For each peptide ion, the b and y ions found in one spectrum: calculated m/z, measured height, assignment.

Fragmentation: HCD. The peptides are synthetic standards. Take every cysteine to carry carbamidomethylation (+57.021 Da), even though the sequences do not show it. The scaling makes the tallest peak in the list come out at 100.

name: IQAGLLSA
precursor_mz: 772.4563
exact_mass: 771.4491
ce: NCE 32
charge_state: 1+
(177.087 5) (y2); (242.150 100) (b2); (290.171 10) (y3);
(313.187 13) (b3); (370.208 58) (b4); (483.293 43) (b5);
(531.314 6) (y6); (596.377 7) (b6)
END

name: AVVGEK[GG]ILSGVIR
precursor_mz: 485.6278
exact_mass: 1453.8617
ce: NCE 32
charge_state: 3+
(171.113 33) (b2); (175.119 11) (y1); (266.166 1) (y5++);
(270.181 4) (b3); (288.203 9) (y2); (387.271 6) (y3);
(444.293 35) (y4); (456.245 1) (b5); (500.319 11) (y8++);
(531.325 100) (y5); (564.840 4) (y9++); (584.340 4) (b11++);
(593.351 8) (y10++); (642.885 16) (y11++); (644.409 73) (y6);
(698.383 5) (b6); (757.493 37) (y7); (811.467 7) (b7);
(999.631 6) (y8); (1185.695 2) (y10)
END

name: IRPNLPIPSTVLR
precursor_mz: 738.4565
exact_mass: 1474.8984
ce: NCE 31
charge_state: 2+
(175.119 48) (y1); (270.192 36) (b2); (594.372 10) (b5);
(603.864 8) (y11++); (672.404 13) (y6); (681.914 8) (y12++);
(804.509 32) (b7); (882.541 46) (y8); (995.625 9) (y9);
(1089.641 7) (b10); (1188.710 8) (b11); (1206.720 100) (y11);
(1301.794 19) (b12)
END

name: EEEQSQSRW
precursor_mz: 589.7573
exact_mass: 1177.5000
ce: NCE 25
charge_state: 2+
(205.097 32) (y1); (259.092 36) (b2); (332.164 2) (y5++);
(361.198 29) (y2); (388.135 13) (b3); (396.193 15) (y6++);
(448.230 88) (y3); (460.715 16) (y7++); (487.712 6) (b8++);
(516.194 5) (b4); (525.236 3) (y8++); (576.289 44) (y4);
(603.226 4) (b5); (663.321 100) (y5); (731.284 2) (b6);
(791.379 33) (y6); (920.422 33) (y7); (974.417 8) (b8);
(1049.465 1) (y8)
END

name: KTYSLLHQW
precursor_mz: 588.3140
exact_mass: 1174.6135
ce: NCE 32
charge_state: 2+
(205.097 19) (y1); (230.150 21) (b2); (333.156 38) (y2);
(393.213 4) (b3); (422.240 38) (b7++); (470.215 100) (y3);
(480.245 2) (b4); (486.269 40) (b8++); (583.299 23) (y4);
(593.329 13) (b5); (696.383 15) (y5); (706.413 36) (b6);
(783.415 32) (y6); (843.472 72) (b7); (946.478 45) (y7);
(971.531 6) (b8); (1047.526 47) (y8)
END

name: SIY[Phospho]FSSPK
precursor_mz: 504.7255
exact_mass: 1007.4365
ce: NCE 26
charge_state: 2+
(147.113 1) (y1); (201.123 22) (b2); (244.166 9) (y2);
(331.198 4) (y3); (418.230 4) (y4); (444.153 9) (b3);
(461.210 10) (y7++); (565.298 12) (y5); (591.221 2) (b4);
(808.328 100) (y6); (921.412 1) (y7)
END

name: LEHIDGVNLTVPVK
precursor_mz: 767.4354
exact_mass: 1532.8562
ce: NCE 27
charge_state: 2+
(147.113 11) (y1); (243.134 2) (b2); (246.181 3) (y2);
(343.234 79) (y3); (380.193 47) (b3); (442.302 8) (y4);
(493.277 18) (b4); (543.350 5) (y5); (546.788 2) (b10++);
(608.304 14) (b5); (646.372 100) (y12++); (656.434 2) (y6);
(665.325 4) (b6); (710.893 8) (y13++); (764.394 10) (b7);
(770.477 8) (y7); (869.545 2) (y8); (878.437 4) (b8);
(926.567 15) (y9); (991.521 7) (b9); (1041.594 47) (y10);
(1092.568 6) (b10); (1154.678 22) (y11); (1191.637 19) (b11);
(1291.737 3) (y12); (1387.758 2) (b13)
END